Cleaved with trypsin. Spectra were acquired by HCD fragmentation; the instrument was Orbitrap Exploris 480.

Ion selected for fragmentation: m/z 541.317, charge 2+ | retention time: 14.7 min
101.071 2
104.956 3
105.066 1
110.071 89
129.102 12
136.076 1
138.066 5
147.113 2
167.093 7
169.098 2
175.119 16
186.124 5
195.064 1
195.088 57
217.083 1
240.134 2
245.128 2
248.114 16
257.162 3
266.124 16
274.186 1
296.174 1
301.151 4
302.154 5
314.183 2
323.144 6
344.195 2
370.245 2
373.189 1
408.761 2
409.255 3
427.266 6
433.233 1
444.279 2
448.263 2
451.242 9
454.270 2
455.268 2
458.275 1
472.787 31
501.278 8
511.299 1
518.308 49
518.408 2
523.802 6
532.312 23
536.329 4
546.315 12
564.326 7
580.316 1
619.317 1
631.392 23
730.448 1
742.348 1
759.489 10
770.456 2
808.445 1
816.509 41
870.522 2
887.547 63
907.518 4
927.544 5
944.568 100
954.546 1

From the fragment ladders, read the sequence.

The precursor has m/z 541.317 and charge 2+, which gives a neutral mass of 1080.619 Da.

The y series is read from the C-terminus and starts from water plus a proton (19.018):
y1 175.119: +156.101 = R
y2 274.186: +99.067 = V
y4 518.308: +244.122 = a gap that may be F + P, or L/I + M (this step gives no order)
y5 631.392: +113.084 = L/I
y6 759.489: +128.097 = K
y7 816.509: +57.020 = G
y8 887.547: +71.038 = A
y9 944.568: +57.021 = G
Taking the last y ion from MH+ leaves 137.06 = H

The b series is read from the N-terminus and starts from a proton (1.007):
b2 195.088: +194.081 = a gap that may be G + H (this step gives no order)
b3 266.124: +71.036 = A
b4 323.144: +57.020 = G
b5 451.242: +128.098 = K
b6 564.326: +113.084 = L/I
b8 808.445: +244.119 = a gap that may be F + P, or L/I + M (this step gives no order)
b9 907.518: +99.073 = V
Interval from the last b ion to the full peptide (MH+ less H2O): 156.10 = R

These singly charged ions give only part of the sequence: HGAGKL[244.119 Da]VR. Each L may be isoleucine.

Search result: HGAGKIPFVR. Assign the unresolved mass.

244.119: PF, 244.121 by calculation
Whole peptide: calculated 1080.619 Da, measured 1080.619.

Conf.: 0.99
Peak labels: {"110.071": "imm(H)", "167.093": "a2", "175.119": "y1", "186.124": "GK internal", "195.088": "b2", "245.128": "PF internal", "248.114": "b3-H2O", "257.162": "y2-NH3", "266.124": "b3", "274.186": "y2", "314.183": "GAGK internal", "323.144": "b4", "344.195": "PFV internal", "370.245": "AGKI internal", "408.761": "y7++", "433.233": "b5-H2O", "444.279": "y8++", "451.242": "b5", "472.787": "y9++", "501.278": "y4-NH3", "518.308": "y4", "532.312": "precursor-H2O++", "536.329": "a6", "546.315": "b6-H2O", "564.326": "b6", "631.392": "y5", "759.489": "y6", "808.445": "b8", "816.509": "y7", "870.522": "y8-NH3", "887.547": "y8", "907.518": "b9", "927.544": "y9-NH3", "944.568": "y9"}